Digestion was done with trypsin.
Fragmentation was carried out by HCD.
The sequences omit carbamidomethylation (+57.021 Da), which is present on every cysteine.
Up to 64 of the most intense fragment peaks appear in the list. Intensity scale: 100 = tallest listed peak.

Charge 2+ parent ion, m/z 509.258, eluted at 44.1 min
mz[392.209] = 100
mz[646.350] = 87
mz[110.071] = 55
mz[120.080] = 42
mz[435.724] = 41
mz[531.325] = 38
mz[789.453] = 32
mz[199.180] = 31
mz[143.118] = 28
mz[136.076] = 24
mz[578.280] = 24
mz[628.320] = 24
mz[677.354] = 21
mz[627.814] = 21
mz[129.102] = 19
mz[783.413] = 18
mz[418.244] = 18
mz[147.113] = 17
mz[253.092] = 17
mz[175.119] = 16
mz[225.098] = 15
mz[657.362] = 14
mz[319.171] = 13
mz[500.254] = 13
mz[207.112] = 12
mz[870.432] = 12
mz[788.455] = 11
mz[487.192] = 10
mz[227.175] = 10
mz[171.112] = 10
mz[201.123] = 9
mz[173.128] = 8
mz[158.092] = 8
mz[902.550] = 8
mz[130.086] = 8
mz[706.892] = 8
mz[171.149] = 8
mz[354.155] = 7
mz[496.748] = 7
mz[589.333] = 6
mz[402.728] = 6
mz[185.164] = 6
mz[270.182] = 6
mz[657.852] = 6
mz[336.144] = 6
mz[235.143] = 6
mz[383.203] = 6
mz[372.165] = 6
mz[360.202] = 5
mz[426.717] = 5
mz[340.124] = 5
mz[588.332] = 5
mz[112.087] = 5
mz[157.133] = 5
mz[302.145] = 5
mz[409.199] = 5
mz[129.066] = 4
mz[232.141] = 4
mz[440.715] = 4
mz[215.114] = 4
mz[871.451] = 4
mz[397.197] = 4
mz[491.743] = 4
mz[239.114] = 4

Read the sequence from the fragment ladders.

Charge 2+ and m/z 509.258 put the neutral mass of the precursor at 1016.501 Da.

y ladder (C-terminus first), start = water + proton (19.018):
y1 175.119: +156.101 = R
y2 232.141: +57.022 = G
y3 319.171: +87.030 = S
y4 418.244: +99.073 = V
y5 531.325: +113.081 = L/I
y6 646.350: +115.025 = D
y7 783.413: +137.063 = H
y8 870.432: +87.019 = S
Intact peptide (MH+) less the final y ion: 147.08 = F

b series, read from the N-terminus, beginning at a proton (1.007):
b 372.165: +371.158 = an unread stretch
b 487.192: +115.027 = D

Match = FSHDLVSGR, mass (calc.) = 1016.504 Da. The mass differences alone cannot distinguish L from I.

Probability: 99%
Fragment annotation: imm H = 110.071, imm R-NH3 = 112.087, imm F = 120.080, y1-NH3 = 158.092, y1 = 175.119, a2 = 207.112, y2-NH3 = 215.114, internal SH = 225.098, y2 = 232.141, internal HD = 253.092, y3-NH3 = 302.145, y3 = 319.171, internal SHD = 340.124, b3-H2O = 354.155, b3 = 372.165, y7-H2O++ = 383.203, y7++ = 392.209, y4 = 418.244, y8-H2O++ = 426.717, y8++ = 435.724, b4 = 487.192, parent-H2O++ = 500.254, y5 = 531.325, y6 = 646.350, y7 = 783.413, y8 = 870.432